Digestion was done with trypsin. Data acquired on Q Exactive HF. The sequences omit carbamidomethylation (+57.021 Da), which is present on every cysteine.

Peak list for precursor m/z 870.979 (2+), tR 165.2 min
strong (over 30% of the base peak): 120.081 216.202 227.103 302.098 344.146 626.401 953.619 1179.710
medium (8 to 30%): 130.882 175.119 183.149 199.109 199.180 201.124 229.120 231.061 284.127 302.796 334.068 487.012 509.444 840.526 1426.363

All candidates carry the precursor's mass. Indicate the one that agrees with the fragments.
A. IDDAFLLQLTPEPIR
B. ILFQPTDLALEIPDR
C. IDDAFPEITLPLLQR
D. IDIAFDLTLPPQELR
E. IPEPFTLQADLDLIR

C, that is, IDDAFPEITLPLLQR.

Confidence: secure
Peak annotations: {"120.081": "imm(F)", "175.119": "y1+", "199.109": "internal PE-CO", "201.124": "a2+", "227.103": "internal PE", "229.120": "b2+", "231.061": "internal DD", "302.098": "internal DDA", "344.146": "b3+", "626.401": "y5+", "840.526": "y7+", "953.619": "y8+", "1179.710": "y10+"}